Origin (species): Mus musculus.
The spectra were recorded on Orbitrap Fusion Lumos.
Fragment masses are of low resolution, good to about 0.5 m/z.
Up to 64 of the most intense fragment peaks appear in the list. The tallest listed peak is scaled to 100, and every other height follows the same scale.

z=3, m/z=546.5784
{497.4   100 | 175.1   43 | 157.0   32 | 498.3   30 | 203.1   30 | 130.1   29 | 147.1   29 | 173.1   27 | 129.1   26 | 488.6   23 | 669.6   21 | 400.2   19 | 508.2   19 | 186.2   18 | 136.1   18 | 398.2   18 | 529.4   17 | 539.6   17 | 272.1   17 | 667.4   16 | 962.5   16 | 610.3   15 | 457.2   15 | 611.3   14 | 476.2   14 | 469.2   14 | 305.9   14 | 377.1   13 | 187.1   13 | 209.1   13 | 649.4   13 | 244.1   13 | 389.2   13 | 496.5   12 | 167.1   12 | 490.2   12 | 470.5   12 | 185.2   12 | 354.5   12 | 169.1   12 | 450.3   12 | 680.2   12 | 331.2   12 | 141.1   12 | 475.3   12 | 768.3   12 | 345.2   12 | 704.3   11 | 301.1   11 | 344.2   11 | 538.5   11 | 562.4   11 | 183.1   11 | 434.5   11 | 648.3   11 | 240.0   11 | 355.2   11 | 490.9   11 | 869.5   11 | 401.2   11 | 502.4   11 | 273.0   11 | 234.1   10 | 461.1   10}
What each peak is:
147.1 → y1
234.1 → y2
331.2 → y3
203.1 → b2
129.1 → y1-H2O
130.1 → y1-NH3
400.2 → y4-H3PO4
667.4 → y7-H3PO4
869.5 → y9-H3PO4
185.2 → b2-H2O
175.1 → a2
272.1 → a3
136.1 → Y immonium
Candidate: SDPYHATTGPLS(ph)PSK - confident, 98%
Precursor mass error: -0.0 ppm
Explained intensity: 25%
Protein: Gap junction alpha-1 protein (Gja1, P23242)
Protein positions: 244-258
Species: Mus musculus
Precursor neutral mass: 1636.713 Da
Order taken from the database: S1-D2, P3-S12